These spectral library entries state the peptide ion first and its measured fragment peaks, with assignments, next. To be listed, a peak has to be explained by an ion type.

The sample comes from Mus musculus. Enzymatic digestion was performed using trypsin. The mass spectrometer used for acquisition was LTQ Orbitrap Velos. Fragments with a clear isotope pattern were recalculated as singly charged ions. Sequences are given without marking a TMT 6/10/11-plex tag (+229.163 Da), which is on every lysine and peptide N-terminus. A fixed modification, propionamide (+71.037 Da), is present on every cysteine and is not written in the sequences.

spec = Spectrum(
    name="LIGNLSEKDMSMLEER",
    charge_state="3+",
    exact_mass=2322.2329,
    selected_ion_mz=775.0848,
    mz_values=np.array([175.119, 230.170, 304.162, 315.260, 343.255, 456.340, 627.406, 823.962, 889.482, 895.404, 1428.847, 1867.918, 1891.038, 1980.997, 2020.090, 2323.244]),
    intensity_values=np.array([4, 4, 6, 1, 3, 2, 1, 1, 2, 2, 3, 3, 1, 4, 6, 100]),
    label=["y1", "intact tag", "y2", "a1", "b1", "b2", "b4", "b11++", "b12++", "y7", "b9", "y14", "b13", "y15", "b14", "prec"]
)
Conf.: near certain

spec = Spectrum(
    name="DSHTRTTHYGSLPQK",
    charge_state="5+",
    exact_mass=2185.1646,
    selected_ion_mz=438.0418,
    mz_values=np.array([101.072, 136.077, 198.126, 226.122, 230.173, 290.119, 308.128, 345.201, 376.281, 487.314, 504.341, 574.304, 584.368, 601.395, 664.842, 1137.609, 1165.607, 1328.671, 1385.694, 1444.732, 1454.717, 1472.727, 1557.817, 1567.802, 1585.811]),
    intensity_values=np.array([3, 12, 1, 5, 10, 2, 3, 3, 100, 68, 37, 1, 34, 25, 2, 3, 21, 3, 24, 18, 86, 92, 40, 29, 30]),
    label=["Imm-Q", "Imm-Y", "internal PQ-CO", "internal PQ", "intact tag", "internal YGS-H2O", "internal YGS", "b1", "y1", "y2-NH3", "y2", "b8-H2O++", "y3-NH3", "y3", "b9++", "a8", "b8", "b9", "b10", "a11", "b11-H2O", "b11", "a12", "b12-H2O", "b12"]
)
Conf.: very likely

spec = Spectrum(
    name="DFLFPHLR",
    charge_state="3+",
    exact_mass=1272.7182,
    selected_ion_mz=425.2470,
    mz_values=np.array([120.081, 175.120, 213.137, 235.121, 288.203, 345.199, 492.269, 505.286, 522.318, 577.356, 605.353, 669.391, 752.425]),
    intensity_values=np.array([92, 7, 4, 6, 7, 10, 54, 4, 100, 6, 70, 7, 16]),
    label=["Imm-F", "y1", "y3++", "internal PH", "y2", "b1", "b2", "y4-NH3", "y4", "a3", "b3", "y5", "b4"]
)
Conf.: near certain